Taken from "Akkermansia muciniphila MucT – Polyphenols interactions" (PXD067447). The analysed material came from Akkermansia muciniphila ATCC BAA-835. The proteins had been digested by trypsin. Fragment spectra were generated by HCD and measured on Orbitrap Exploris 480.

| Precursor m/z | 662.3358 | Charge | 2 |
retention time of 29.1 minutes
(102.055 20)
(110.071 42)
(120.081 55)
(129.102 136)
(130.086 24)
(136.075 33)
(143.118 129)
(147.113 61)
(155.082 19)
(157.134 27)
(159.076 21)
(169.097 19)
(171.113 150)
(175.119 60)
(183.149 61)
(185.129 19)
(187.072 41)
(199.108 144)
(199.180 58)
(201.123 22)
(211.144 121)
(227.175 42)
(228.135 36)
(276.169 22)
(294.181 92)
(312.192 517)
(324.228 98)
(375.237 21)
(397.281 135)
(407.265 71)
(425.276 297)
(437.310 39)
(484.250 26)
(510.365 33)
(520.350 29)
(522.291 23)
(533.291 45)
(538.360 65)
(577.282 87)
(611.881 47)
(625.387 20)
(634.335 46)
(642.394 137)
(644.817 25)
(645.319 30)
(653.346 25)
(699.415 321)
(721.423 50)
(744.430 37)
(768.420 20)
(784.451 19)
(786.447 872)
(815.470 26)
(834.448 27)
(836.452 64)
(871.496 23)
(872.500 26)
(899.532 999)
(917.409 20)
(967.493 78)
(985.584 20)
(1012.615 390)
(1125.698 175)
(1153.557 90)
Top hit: GLGEMDAKDLFK
Probability: 99%
Monoisotopic mass: 1322.6540 Da
Share of listed intensity explained: 19%
Bonds covered: 9 of 11
Organism: Akkermansia muciniphila
Observed mass: 1322.657 Da
Stretches of unproven order: G1-L2, A7-K8
Peak annotations:
147.113 → y1
294.181 → y2
407.265 → y3
522.291 → y4
721.423 → y6
836.452 → y7
967.493 → y8
484.250 → y8 2+
1153.557 → y10
577.282 → y10 2+
171.113 → b2
228.135 → b3
917.409 → b9
129.102 → y1-H2O
130.086 → y1-NH3
143.118 → a2
102.055 → E immonium
120.081 → F immonium
Another precursor seems to contribute: TPLIISGPAVVTR [z=2] - y1 175.119, b2 199.108, y2 276.169, b3 312.192, y3 375.237, b4 425.276, b5 538.360, y6 642.394, y7 699.415, y8 786.447, y9 899.532, y10 1012.615, y11 1125.698